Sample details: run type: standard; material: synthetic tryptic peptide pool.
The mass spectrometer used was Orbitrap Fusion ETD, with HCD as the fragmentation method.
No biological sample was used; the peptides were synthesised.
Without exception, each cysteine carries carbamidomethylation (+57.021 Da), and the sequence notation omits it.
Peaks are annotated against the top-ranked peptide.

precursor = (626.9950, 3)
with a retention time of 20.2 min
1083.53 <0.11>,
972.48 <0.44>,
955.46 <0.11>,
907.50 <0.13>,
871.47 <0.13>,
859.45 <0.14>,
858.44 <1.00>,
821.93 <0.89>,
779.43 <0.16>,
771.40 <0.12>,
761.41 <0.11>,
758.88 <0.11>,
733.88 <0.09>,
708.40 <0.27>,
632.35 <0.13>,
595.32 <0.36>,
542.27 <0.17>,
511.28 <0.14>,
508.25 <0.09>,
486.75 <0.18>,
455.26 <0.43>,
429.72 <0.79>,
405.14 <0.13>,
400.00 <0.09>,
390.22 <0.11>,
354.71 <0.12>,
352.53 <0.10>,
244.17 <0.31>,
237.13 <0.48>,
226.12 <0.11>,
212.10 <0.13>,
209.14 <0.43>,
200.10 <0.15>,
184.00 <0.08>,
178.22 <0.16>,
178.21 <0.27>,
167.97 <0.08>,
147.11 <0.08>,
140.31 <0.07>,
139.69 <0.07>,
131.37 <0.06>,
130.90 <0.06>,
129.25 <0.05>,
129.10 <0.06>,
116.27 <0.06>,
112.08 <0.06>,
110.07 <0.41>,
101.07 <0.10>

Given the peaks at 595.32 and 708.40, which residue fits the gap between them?
Observed difference: 113.08. Matching residue: leucine or isoleucine (L/I). Residue mass: 113.08.

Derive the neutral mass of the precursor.
Neutral mass = 3 × (m/z − 1.00728) = 1877.963 Da.

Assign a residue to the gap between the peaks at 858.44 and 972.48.
The spacing comes out at 114.04. That corresponds to asparagine (N), residue mass 114.04.

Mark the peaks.
* 858.44 = y_7
* 821.93 = y_15²⁺
* 429.72 = y_7²⁺
* 237.13 = b_2
* 972.48 = y_8
* 209.14 = a_2
* 110.07 = immonium H
* 595.32 = b_6
* 708.40 = b_7
* 486.75 = y_8²⁺
* 542.27 = y_9-NH3²⁺
* 779.43 = b_8
* 200.10 = int. AQ
* 511.28 = b_10²⁺
* 859.45 = y_7 isotope
* 632.35 = y_5
* 907.50 = b_9
* 871.47 = y_16²⁺
* 212.10 = int. NP
* 771.40 = y_14²⁺
* 354.71 = b_7²⁺
* 955.46 = y_8-NH3
* 1083.53 = y_9-NH3
* 390.22 = b_8²⁺
* 101.07 = immonium Q
* 147.11 = y_1
* 129.10 = y_1-H2O

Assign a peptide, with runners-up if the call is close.
1. HVTSLGLAQNPENQSRK [very strong]

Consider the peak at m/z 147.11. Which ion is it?
Assignment for m/z 147.11: y_1, i.e. the last residue (K), charge 1+.

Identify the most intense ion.
Ion: y_7. m/z: 858.44. Corresponds to the last 7 residues (PENQSRK), charge 1+.